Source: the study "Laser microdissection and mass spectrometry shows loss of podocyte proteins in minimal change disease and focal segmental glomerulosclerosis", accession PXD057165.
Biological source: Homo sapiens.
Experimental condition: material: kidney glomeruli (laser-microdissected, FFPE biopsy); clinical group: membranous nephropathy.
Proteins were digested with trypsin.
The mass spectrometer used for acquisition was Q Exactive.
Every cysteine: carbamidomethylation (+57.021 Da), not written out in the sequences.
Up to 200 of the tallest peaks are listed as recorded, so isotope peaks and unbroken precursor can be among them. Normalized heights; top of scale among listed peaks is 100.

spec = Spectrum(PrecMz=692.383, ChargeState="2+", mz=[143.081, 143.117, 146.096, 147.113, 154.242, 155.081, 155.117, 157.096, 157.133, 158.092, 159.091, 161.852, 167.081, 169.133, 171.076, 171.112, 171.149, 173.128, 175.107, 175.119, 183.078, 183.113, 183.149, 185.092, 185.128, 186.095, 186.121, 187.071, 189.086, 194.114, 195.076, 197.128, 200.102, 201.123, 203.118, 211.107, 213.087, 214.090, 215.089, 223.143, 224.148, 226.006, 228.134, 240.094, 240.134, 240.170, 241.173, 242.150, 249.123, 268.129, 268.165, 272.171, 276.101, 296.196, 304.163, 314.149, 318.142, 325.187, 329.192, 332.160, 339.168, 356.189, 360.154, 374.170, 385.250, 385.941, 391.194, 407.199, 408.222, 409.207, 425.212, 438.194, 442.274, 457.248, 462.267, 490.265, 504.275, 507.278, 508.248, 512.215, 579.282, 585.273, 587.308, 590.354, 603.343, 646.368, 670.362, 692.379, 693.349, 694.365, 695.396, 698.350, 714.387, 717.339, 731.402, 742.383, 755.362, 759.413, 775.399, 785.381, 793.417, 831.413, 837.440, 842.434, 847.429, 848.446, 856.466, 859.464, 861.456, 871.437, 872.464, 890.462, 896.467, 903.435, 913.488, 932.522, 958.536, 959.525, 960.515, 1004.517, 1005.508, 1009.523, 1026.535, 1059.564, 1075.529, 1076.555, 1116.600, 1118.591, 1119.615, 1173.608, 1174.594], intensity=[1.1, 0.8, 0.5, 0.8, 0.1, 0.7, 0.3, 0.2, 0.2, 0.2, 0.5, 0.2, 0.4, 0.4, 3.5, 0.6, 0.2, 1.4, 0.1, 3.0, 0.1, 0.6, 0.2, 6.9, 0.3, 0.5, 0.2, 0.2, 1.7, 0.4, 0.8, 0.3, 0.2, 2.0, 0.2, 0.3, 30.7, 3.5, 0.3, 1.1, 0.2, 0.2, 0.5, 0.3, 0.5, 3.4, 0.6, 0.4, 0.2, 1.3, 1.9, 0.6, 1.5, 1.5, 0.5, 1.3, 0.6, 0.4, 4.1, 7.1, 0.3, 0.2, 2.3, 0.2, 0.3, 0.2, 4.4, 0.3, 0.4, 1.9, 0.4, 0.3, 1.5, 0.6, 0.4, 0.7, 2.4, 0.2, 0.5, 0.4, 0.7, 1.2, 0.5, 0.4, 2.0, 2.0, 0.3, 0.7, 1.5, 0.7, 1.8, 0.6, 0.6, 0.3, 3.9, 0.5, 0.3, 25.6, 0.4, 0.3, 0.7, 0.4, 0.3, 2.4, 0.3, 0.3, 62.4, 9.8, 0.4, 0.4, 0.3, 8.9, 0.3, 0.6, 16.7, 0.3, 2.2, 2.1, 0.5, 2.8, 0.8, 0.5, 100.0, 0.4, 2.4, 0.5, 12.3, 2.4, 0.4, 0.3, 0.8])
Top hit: (+26.02)-QLGTVQQVISER 40%
Fragment matches: 175.119: y1, 304.163: y2, 391.194: y3, 504.275: y4, 603.343: y5, 731.402: y6, 859.464: y7, 958.536: y8, 1059.564: y9, 1116.600: y10, 155.081: b1, 268.165: b2, 325.187: b3, 158.092: y1-NH3, 374.170: y3-NH3, 714.387: y6-NH3, 842.434: y7-NH3, 408.222: b4-H2O, 409.207: b4-NH3, 240.170: a2, 692.379: p^2, 241.173: a2 iso1